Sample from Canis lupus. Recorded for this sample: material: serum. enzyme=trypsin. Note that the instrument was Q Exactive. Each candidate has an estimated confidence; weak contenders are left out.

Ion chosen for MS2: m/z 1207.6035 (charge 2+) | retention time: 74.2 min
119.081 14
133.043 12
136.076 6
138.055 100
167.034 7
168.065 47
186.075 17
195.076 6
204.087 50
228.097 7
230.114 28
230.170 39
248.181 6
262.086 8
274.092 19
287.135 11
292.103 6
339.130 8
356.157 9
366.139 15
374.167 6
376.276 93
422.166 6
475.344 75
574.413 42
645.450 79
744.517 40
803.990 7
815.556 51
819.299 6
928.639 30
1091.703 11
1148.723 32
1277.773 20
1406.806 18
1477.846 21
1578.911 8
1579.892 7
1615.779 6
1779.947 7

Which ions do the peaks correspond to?
y1 +K(+229.16) 376.28 | y2 +V 475.34 | y3 +V 574.41 | y4 +A 645.45 | y5 +V 744.52 | y6 +A 815.56 | y7 +L 928.64 | y8 +Y 1091.70 | y9 +G 1148.72 | y10 +E 1277.77 | y11 +E 1406.81 | y12 +A 1477.85 | b2 +TQ 230.11 | b3 +G 287.14 | b4 +S 374.17 | b4-H2O 356.16 | b8-NH3 819.30 | internal TC(+57.02) 262.09 | Imm-C(cam) 133.04 | Imm-Y 136.08 | tag ion 230.17

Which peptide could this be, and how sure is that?
TQGSTC(+57.02)SNTAEEGYLAVAVVK(+229.16)
Probability correct: 0.99

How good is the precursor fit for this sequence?
The theoretical m/z is 1207.6072, which gives an error of -3.0 ppm.